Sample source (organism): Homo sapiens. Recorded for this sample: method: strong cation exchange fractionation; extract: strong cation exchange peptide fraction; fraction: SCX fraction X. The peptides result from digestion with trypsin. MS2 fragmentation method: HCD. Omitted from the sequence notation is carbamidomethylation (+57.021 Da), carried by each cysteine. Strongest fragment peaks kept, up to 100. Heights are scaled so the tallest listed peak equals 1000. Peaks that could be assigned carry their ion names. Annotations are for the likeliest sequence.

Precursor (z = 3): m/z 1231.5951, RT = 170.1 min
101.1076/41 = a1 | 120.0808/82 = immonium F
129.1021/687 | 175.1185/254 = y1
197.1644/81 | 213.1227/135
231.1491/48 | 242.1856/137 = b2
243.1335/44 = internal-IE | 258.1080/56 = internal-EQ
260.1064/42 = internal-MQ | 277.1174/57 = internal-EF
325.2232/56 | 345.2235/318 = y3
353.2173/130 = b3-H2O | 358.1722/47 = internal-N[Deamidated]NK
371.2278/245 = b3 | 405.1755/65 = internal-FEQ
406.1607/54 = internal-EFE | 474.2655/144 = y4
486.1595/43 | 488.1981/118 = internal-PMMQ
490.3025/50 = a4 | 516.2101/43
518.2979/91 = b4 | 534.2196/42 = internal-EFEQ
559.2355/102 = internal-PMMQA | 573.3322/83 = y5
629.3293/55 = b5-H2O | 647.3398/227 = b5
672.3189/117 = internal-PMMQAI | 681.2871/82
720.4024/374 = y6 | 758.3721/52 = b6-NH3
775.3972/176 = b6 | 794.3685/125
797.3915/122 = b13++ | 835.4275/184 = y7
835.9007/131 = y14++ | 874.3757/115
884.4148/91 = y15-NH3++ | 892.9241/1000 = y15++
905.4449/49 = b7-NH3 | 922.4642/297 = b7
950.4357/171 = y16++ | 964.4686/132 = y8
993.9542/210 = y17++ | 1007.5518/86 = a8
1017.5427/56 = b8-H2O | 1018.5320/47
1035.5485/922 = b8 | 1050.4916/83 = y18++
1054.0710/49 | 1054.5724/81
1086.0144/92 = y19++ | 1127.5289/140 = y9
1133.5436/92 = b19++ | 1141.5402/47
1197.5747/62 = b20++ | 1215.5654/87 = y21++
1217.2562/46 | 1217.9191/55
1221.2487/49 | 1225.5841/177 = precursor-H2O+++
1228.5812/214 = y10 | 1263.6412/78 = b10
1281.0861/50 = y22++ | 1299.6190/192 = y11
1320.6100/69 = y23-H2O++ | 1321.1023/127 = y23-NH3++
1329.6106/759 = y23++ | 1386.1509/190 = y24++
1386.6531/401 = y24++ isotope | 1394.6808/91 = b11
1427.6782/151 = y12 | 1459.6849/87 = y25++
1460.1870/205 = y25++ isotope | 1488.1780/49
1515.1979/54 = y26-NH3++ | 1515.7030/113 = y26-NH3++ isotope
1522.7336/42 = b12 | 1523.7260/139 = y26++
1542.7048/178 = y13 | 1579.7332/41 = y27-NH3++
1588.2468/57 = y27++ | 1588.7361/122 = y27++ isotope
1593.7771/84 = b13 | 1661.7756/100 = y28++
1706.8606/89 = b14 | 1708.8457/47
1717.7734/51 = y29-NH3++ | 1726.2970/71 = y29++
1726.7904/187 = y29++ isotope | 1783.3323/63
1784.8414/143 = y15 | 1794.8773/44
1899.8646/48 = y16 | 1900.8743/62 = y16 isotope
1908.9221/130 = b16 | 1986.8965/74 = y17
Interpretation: KIEFEQFLPMMQAISN[Deamidated]NKDQATYEDFVEGLR, fairly confident, 95%
Formula: C164H250N40O53S2; Calculated mass: 3691.7538 Da; Matched intensity: 86%; Source protein: Myosin light chain 1/3, skeletal muscle isoform (MYL1, P05976); Protein's organism: Homo sapiens; Precursor neutral mass: 3691.763 Da